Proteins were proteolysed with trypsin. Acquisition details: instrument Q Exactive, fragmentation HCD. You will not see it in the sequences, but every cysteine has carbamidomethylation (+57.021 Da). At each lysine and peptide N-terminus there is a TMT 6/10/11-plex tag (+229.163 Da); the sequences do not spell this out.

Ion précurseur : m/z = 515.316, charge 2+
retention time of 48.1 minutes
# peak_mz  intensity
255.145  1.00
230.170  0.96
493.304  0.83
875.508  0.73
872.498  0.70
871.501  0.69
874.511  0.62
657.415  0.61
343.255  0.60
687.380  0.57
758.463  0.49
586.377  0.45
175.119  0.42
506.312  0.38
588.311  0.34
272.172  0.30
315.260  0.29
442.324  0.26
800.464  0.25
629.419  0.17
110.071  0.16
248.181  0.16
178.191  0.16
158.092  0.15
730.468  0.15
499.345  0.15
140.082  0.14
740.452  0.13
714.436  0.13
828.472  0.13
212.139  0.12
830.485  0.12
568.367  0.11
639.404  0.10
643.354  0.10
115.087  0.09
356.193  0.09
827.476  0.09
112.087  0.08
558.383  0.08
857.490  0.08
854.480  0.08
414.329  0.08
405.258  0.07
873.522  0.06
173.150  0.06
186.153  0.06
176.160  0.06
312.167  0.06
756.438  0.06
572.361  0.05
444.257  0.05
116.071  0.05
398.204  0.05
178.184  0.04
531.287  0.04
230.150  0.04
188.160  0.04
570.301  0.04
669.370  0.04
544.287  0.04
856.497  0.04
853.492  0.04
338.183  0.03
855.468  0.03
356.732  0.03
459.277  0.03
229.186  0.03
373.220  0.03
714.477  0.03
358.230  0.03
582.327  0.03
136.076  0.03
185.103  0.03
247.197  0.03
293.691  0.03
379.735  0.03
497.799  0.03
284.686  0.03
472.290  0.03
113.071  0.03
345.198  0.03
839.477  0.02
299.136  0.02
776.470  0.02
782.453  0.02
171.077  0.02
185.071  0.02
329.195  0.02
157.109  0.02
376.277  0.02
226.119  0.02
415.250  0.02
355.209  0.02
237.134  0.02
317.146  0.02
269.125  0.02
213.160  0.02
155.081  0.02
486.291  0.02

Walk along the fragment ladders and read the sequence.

Precursor at m/z 515.316 and 2+, hence neutral mass 1028.617 Da.

In the y series, reading runs from the C-terminus and begins at water plus a proton (19.018):
y1 175.119: +156.101 = R
y2 272.172: +97.053 = P
y3 373.220: +101.048 = T
y4 444.257: +71.037 = A
y5 531.287: +87.030 = S
y6 588.311: +57.024 = G
y7 687.380: +99.069 = V
Remaining mass between the last y ion and MH+: 342.24 = L/I with the terminal +229.16

b series | from N-terminus | start H+ (1.007):
b1 343.255: +342.248 = L/I with the terminal +229.16
b2 442.324: +99.069 = V
b3 499.345: +57.021 = G
b4 586.377: +87.032 = S
b5 657.415: +71.038 = A
b6 758.463: +101.048 = T
From the last b ion to the whole peptide (MH+, less water): 253.15 = a gap that fits P + R (order open)

For the matched peptide, LVGSATPR, the calculated mass is 1028.618 Da. Caveat: nothing in these steps tells L from I.

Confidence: very strong, 99%
Ions assigned:
m/z 175.12: y1+
m/z 272.17: y2+
m/z 373.22: y3+
m/z 444.26: y4+
m/z 531.29: y5+
m/z 588.31: y6+
m/z 687.38: y7+
m/z 343.26: b1+
m/z 442.32: b2+
m/z 499.35: b3+
m/z 586.38: b4+
m/z 657.42: b5+
m/z 758.46: b6+
m/z 157.11: y1-H2O+
m/z 158.09: y1-NH3+
m/z 255.15: y2-NH3+
m/z 355.21: y3-H2O+
m/z 356.19: y3-NH3+
m/z 570.30: y6-H2O+
m/z 669.37: y7-H2O+
m/z 568.37: b4-H2O+
m/z 639.40: b5-H2O+
m/z 740.45: b6-H2O+
m/z 315.26: a1+
m/z 414.33: a2+
m/z 558.38: a4+
m/z 629.42: a5+
m/z 730.47: a6+
m/z 506.31: precursor-H2O++
m/z 317.15: int GSAT
m/z 112.09: imm R-NH3
m/z 230.17: tag ion